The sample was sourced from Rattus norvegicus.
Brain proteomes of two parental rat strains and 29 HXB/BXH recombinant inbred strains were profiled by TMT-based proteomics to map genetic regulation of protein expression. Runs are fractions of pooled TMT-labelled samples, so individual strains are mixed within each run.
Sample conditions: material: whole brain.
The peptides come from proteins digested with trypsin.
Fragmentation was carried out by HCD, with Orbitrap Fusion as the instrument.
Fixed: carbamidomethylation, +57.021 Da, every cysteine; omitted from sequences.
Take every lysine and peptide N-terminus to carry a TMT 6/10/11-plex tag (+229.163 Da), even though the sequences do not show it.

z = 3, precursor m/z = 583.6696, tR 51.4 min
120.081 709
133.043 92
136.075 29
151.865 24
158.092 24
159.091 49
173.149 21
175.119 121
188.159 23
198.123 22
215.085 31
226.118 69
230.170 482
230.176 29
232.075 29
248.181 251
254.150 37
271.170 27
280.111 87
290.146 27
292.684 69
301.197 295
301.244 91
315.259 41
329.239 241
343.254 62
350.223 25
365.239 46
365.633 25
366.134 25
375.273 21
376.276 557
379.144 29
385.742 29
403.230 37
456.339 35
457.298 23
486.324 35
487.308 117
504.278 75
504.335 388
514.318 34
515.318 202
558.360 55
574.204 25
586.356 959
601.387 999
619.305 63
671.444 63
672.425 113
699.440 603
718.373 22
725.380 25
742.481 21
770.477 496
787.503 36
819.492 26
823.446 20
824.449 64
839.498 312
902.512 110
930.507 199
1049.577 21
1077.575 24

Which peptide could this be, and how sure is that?
1) VWAIACFAPQK (prob. 99%)

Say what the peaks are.
* 120.081 = imm. F
* 133.043 = imm. C(cam)
* 159.091 = imm. W
* 198.123 = int(PQ-CO)
* 226.118 = int(PQ)
* 230.170 = cleaved tag
* 232.075 = int(AC)
* 292.684 = y3-NH3++
* 301.197 = y3++
* 301.244 = a1
* 329.239 = b1
* 376.276 = y1
* 379.144 = int(ACF)
* 486.324 = y2-H2O
* 487.308 = y2-NH3
* 504.335 = y2
* 515.318 = b2
* 558.360 = a3
* 586.356 = b3
* 601.387 = y3
* 671.444 = a4
* 672.425 = y4
* 699.440 = b4
* 742.481 = a5
* 770.477 = b5
* 819.492 = y5
* 902.512 = a6
* 930.507 = b6
* 1049.577 = a7
* 1077.575 = b7

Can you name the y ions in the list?
y1, y2, y3, y4 and y5.

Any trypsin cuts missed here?
None were missed.